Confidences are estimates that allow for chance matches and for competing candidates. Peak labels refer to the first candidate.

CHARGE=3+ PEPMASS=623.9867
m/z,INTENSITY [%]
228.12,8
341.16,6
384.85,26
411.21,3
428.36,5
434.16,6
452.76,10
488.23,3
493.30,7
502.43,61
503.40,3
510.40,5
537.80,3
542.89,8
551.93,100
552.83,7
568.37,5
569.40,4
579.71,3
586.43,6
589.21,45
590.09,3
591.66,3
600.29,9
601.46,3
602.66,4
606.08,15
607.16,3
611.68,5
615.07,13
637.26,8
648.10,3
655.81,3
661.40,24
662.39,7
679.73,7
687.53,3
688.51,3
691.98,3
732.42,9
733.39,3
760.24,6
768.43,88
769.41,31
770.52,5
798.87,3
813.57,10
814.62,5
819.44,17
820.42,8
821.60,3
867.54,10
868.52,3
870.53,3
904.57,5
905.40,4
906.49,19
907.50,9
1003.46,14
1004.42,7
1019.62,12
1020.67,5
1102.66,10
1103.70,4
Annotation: y5 = 600.29, y7 +PA = 768.43, y7++ = 384.85, y8 +V = 867.54, y12++ = 648.10, b9 = 904.57, b9++ = 452.76, b10 +V = 1003.46, b10++ = 502.43, b11 +V = 1102.66, b11++ = 551.93, b4-NH3 = 341.16, b5-NH3 = 488.23, b10-H2O++ = 493.30, b11-H2O++ = 542.89, y5 isotope = 601.46, y7 isotope = 769.41, y8 isotope = 868.52, b10 isotope = 1004.42, b11 isotope = 1103.70
Match: QTGAFAEQAVVPAPAAWR, probability 0.90
PTMs: none | Calculated mass: 1868.9533 Da | Mass error: -8.0 ppm | Share of listed intensity explained: 55% | Protein: Enoyl reductase (ER) domain-containing protein (CHLRE_16g674050v5, A0A2K3CVJ6) | Order not shown by the fragments: Q1-A6, E7-A9, P12-A13, P14-R18

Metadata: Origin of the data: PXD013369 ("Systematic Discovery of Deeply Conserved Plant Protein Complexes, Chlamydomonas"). Organism: Chlamydomonas reinhardtii. The enzyme used for digestion was trypsin. The fragment scans are low resolution (about ±0.5 m/z).